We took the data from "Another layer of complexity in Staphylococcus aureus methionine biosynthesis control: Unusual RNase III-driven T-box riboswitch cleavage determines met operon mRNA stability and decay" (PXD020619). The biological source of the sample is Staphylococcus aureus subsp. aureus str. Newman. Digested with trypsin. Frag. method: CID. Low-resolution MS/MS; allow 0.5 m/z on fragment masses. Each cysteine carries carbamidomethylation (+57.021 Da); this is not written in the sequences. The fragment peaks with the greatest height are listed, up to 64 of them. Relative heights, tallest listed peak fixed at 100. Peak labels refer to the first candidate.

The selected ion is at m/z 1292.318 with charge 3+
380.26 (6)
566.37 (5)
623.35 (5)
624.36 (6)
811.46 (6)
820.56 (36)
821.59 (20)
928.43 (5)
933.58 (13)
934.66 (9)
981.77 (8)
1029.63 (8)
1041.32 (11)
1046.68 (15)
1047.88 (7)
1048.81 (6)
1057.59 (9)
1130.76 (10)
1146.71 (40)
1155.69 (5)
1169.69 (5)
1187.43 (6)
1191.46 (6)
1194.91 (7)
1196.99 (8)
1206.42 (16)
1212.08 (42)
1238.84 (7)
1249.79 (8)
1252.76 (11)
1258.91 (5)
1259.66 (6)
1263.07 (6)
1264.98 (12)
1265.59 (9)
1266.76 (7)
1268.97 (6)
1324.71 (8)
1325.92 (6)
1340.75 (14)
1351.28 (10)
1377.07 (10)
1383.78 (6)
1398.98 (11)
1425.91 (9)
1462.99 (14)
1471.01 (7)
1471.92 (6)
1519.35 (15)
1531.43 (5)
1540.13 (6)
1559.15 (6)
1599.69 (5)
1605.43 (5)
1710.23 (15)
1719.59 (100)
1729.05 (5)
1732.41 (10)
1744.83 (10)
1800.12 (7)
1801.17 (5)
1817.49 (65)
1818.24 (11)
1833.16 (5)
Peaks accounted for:
624.36: y6
820.56: y8
1046.68: y10
1324.71: y12
1729.05: y15
1800.12: y16
1041.32: y19²⁺
1605.43: y30²⁺
1719.59: y32²⁺
1146.71: y32³⁺
1817.49: y34²⁺
1249.79: y35³⁺
1462.99: b27-H2O²⁺
1519.35: b28-H2O²⁺
933.58: y9 or b18²⁺
1029.63: y10-NH3 or b20-H2O²⁺
1212.08: b23²⁺ or y34³⁺
1340.75: b25-H2O²⁺ or a13
821.59: y8 isotope
1801.17: y16 isotope
Peptide: QLPVPMM[Oxidation]NIVN[Deamidated]GGSHSDAPIAFQEFMILPVGATTFK
Confidence: 0.30
Other possibilities: QLPVPMM[Oxidation]N[Deamidated]IVNGGSHSDAPIAFQEFMILPVGATTFK 0.25; QLPVPM[Oxidation]MN[Deamidated]IVNGGSHSDAPIAFQEFMILPVGATTFK 0.10; QLPVPMMN[Deamidated]IVNGGSHSDAPIAFQEFM[Oxidation]ILPVGATTFK 0.10
Measured neutral mass: 3873.932 Da